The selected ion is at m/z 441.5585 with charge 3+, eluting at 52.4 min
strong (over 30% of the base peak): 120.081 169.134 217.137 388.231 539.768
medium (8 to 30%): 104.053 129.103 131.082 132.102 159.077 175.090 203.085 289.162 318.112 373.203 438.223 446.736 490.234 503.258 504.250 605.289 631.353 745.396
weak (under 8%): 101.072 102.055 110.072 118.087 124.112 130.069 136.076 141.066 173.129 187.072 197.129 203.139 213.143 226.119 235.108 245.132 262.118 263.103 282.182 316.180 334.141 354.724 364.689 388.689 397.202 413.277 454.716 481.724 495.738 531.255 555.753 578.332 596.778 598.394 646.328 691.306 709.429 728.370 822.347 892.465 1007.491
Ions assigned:
  118.09 y1 +V
  388.23 y3 +NR
  503.26 y4 +D
  631.35 y5 +K
  316.18 y5++
  745.40 y6 +N
  373.20 y6++
  892.47 y7 +F
  446.74 y7++
  1007.49 y8 +D
  504.25 y8++
  539.77 y9++ +A
  605.29 y10++ +M
  245.13 b2 +LM
  728.37 y6-NH3
  364.69 y6-NH3++
  438.22 y7-NH3++
  495.74 y8-NH3++
  531.26 y9-NH3++
  596.78 y10-NH3++
  217.14 a2
  159.08 AD-CO internal
  175.09 MA-CO internal
  187.07 AD internal
  203.09 MA internal
  235.11 DF-CO internal
  262.12 FN internal
  263.10 DF internal
  318.11 MAD internal
  334.14 ADF internal
  104.05 imm M
  120.08 imm F
Proposed peptides:
1. LMADFNKDNRV, confident
Calculated mass: 1321.6449 Da
Mass error: +6.6 ppm
Share of listed intensity explained: 61%
Bonds covered: 9 of 10
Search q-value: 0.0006
Protein match: Divergent protein kinase domain 1B (DIPK1B, Q5VUD6)
Species: Homo sapiens
Stretches of unproven order: N9-R10

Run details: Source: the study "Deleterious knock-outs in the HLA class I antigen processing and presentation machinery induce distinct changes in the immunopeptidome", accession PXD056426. The sample comes from Homo sapiens. Sample details: strain: HAP1; material: cultured cells; extract: HLA class I immunopeptides (W6/32 immunoprecipitation). Digestion: none; peptides measured without protease treatment. Acquired on Q Exactive HF with HCD.